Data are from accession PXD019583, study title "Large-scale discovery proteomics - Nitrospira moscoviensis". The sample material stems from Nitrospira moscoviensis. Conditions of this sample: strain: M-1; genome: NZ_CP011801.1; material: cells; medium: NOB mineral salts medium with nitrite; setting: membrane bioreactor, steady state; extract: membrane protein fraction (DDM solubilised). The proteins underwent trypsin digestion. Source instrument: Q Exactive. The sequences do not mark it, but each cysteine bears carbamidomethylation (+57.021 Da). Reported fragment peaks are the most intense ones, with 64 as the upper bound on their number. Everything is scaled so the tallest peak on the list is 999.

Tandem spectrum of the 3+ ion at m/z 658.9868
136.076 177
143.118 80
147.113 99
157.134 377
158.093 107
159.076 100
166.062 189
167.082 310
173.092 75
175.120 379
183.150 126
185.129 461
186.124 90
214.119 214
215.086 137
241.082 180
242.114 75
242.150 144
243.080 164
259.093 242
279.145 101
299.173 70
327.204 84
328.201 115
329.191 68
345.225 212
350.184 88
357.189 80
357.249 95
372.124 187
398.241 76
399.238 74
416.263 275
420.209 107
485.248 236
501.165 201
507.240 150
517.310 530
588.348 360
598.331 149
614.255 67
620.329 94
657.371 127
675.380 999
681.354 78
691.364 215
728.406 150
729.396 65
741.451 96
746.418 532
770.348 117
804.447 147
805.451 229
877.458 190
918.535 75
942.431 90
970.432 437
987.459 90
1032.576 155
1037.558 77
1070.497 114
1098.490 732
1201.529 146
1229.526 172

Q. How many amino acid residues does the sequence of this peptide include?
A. Residues: 18.

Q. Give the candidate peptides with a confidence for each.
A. [Gln->pyro-Glu]-QMEEIRAEQMASATAGLR
Est. probability: 99%

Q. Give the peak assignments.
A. 158.093 -> y1-17, 159.076 -> internal-AS, 173.092 -> internal-AT, 175.120 -> y1, 215.086 -> a2, 241.082 -> internal-EE-18, 242.150 -> internal-AGL, 243.080 -> b2, 259.093 -> internal-EE, 328.201 -> y3-17, 329.191 -> y7-18^2+, 345.225 -> y3, 357.189 -> internal-RAE, 372.124 -> b3, 399.238 -> y4-17, 416.263 -> y4, 485.248 -> internal-RAEQ, 501.165 -> b4, 517.310 -> y5, 588.348 -> y6, 614.255 -> b5, 657.371 -> y7-18, 675.380 -> y7, 681.354 -> y13^2+, 728.406 -> y8-18, 729.396 -> y8-17, 746.418 -> y8, 770.348 -> b6, 877.458 -> y9, 942.431 -> a8, 970.432 -> b8, 1070.497 -> a9, 1098.490 -> b9, 1201.529 -> a10, 1229.526 -> b10
Looks chimeric with: ALVNLLALSGSEK (2+, m/z 657.89): 147.113 -> y1, 185.129 -> b2, 398.241 -> b4, 420.209 -> y4, 507.240 -> y5, 620.329 -> y6, 691.364 -> y7, 804.447 -> y8